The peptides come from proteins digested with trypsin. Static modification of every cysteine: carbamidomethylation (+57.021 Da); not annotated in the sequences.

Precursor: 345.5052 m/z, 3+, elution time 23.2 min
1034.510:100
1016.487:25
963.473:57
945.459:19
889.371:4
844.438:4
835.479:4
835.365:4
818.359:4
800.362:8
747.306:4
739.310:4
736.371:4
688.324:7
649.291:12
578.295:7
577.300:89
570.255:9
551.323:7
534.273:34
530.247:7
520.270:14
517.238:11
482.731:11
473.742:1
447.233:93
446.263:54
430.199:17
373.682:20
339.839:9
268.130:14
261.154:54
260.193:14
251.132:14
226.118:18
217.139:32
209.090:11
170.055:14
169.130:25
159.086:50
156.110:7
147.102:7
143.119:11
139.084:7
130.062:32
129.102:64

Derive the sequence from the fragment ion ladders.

Precursor m/z 345.5052, charge 3+, neutral mass 1033.494 Da.

y-ion ladder, read starting at the C-terminus, from H2O plus a proton (19.018):
y2 261.154: +242.136 = possibly E + L/I, or K + N (order not shown)
y3 447.233: +186.079 = W
y4 534.273: +87.040 = S
y5 649.291: +115.018 = D
y6 835.365: +186.074 = W
y7 963.473: +128.108 = K
Subtract the last y ion from the whole peptide (MH+): 71.03 = A

Together the steps give AKWDSW[242.136 Da], with each open stretch written as its mass.

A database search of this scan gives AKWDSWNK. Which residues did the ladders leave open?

Gap 242.136 -> NK (242.138)
Calculated mass 1033.498 Da; observed 1033.494 Da.

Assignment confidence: 99%
Assigned peaks: 129.102: y_1-H2O; 261.154: y_2; 447.233: y_3; 517.238: y_4-NH3; 534.273: y_4; 649.291: y_5; 818.359: y_6-NH3; 835.365: y_6; 945.459: y_7-H2O; 963.473: y_7